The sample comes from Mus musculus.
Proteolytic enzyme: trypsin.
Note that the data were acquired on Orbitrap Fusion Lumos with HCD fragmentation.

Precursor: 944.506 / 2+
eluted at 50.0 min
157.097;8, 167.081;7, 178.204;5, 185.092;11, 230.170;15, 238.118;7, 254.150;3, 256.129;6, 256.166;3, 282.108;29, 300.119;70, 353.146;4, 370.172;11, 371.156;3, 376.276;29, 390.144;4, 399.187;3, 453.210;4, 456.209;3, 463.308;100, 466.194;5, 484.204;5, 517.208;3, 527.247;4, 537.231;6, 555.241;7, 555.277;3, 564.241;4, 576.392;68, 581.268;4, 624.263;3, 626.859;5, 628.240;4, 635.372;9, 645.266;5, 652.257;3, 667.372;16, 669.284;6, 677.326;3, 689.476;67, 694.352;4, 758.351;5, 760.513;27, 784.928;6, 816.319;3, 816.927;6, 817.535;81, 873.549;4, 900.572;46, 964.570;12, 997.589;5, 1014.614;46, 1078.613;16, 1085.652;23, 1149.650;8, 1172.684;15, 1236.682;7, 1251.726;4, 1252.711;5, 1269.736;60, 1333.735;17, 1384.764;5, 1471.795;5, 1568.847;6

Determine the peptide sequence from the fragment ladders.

Precursor m/z = 944.506, charge = 2+, neutral mass = 1886.997 Da.

y ions in order from the C-terminus, measured from water plus a proton (19.018):
y1 376.276: +357.258 = K(+229.16)
y2 463.308: +87.032 = S
y3 576.392: +113.084 = L/I
y4 689.476: +113.084 = L/I
y5 760.513: +71.037 = A
y6 817.535: +57.022 = G
y7 964.570: +147.035 = M(+15.99)
y8 1078.613: +114.043 = N
y9 1149.650: +71.037 = A
y10 1236.682: +87.032 = S
y11 1333.735: +97.053 = P
From the end of the y ladder to the whole peptide (MH+): 554.27 = a gap of unknown composition

b-ion series, N-terminus onward, starting at 1.007 (a proton):
b? 157.097: +156.090 = a gap that may be R, or G + V (this step gives no order)
b? 256.166: +99.069 = V
b? 555.277: +299.111 = a gap of unknown composition

So far the sequence reads [156.090]V[299.111]PSANM(ox)GALLSK(tmt), with masses in place of the unread parts. L = Leu or Ile.

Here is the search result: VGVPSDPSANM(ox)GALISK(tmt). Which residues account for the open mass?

VG weighs 156.090, for the gap of 156.090.
PSD weighs 299.112, for the gap of 299.111.
Total: 1886.997 Da calculated, 1886.997 Da from the precursor.

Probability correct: 99%
Labelled peaks:
b2	157.097
internal PS-H2O	167.081
internal PS	185.092
whole tag	230.170
internal PSA-H2O	238.118
internal GVP	254.150
internal PSA	256.129
b3	256.166
internal PSD-H2O	282.108
internal PSD	300.119
internal PSAN	370.172
internal DPSA	371.156
y1	376.276
internal ANM(ox)G	390.144
internal VPSD	399.187
y2	463.308
internal PSDPS	484.204
internal PSANM(ox)	517.208
internal PSDPSA	555.241
b6	555.277
y3	576.392
y11-CH4SO(2+)	635.372
y11(2+)	667.372
y4	689.476
y5	760.513
y14-CH4SO(2+)	784.928
y14(2+)	816.927
y6	817.535
y7-CH4SO	900.572
y7	964.570
y8-CH4SO	1014.614
y8	1078.613
y9-CH4SO	1085.652
y9	1149.650
y10-CH4SO	1172.684
y10	1236.682
y11-CH4SO	1269.736
y11	1333.735
y12-CH4SO	1384.764
y13-CH4SO	1471.795
y14-CH4SO	1568.847